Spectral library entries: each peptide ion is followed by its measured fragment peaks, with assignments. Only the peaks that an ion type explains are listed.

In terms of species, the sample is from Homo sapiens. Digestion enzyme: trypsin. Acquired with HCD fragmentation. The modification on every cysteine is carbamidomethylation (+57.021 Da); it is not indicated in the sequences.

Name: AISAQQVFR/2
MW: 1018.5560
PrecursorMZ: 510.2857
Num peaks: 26
120.081 2 imm F
131.081 5 SA-CO internal
157.133 56 a2+
159.076 4 SA internal
175.119 7 y1+
185.128 17 b2+
200.103 1 AQ internal
254.149 4 b3-H2O+
257.126 2 QQ internal
272.160 4 b3+
287.134 2 SAQ internal
305.160 1 y2-NH3+
322.188 7 y2+
325.186 2 b4-H2O+
339.189 2 y5++
409.218 1 y7-H2O++
415.191 2 SAQQ internal
421.255 7 y3+
532.288 2 y4-NH3+
549.314 12 y4+
660.346 5 y5-NH3+
677.373 19 y5+
748.407 14 y6+
817.436 2 y7-H2O+
818.413 4 y7-NH3+
835.441 100 y7+
ID confidence: 99%

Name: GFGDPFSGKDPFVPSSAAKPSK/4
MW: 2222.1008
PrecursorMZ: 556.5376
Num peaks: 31
120.082 97 imm F
129.104 18 y1-H2O+
147.115 4 y1+
157.099 6 y3-H2O++
177.104 100 a2+
185.094 10 PS internal
205.100 24 b2+
217.136 15 PF-CO internal
234.148 3 y2+
245.131 13 PF internal
262.121 8 b3+
270.111 3 GDP internal
317.149 3 SSAA internal
331.201 14 y3+
343.166 4 PSSA internal
360.160 4 DPF internal
377.150 6 b4+
414.204 10 PSSAA internal
436.751 30 y9++
459.297 4 y4+
488.257 7 KDPF internal
517.285 6 PFSGK internal
530.336 7 y5+
542.301 17 PSSAAK internal
601.377 6 y6+
632.310 13 PFSGKD internal
688.406 17 y7+
775.439 23 y8+
854.478 5 y9-H2O+
872.493 73 y9+
971.565 3 y10+
ID confidence: 99%

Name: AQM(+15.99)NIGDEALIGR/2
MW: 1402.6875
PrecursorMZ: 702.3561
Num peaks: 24
175.121 6 y1+
183.079 10 b2-NH3+
200.106 21 b2+
232.143 29 y2+
262.089 11 M(+15.99)N internal
283.143 1 b3-CH4SO+
345.228 12 y3+
347.142 7 b3+
375.175 10 M(+15.99)NI internal
433.194 2 a4+
444.161 5 b4-NH3+
458.313 6 y4+
461.188 9 b4+
510.273 2 b5-CH4SO+
529.349 9 y5+
557.245 5 b5-NH3+
574.273 10 b5+
658.400 17 y6+
773.422 11 y7+
830.446 100 y8+
943.536 15 y9+
1040.547 4 y10-NH3+
1057.574 26 y10+
1204.606 11 y11+
ID confidence: 99%

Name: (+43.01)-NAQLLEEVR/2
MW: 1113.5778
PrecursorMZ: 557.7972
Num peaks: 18
84.045 13 imm E-H2O
86.097 100 imm L/I
87.055 7 imm N
101.071 25 imm Q
102.055 6 imm E
158.056 31 b1+
175.119 17 y1+
200.102 5 AQ internal
229.094 31 b2+
274.186 9 y2+
340.124 7 b3-NH3+
357.149 16 b3+
403.228 7 y3+
470.236 17 b4+
532.270 23 y4+
645.355 49 y5+
758.443 57 y6+
886.501 15 y7+
ID confidence: 99%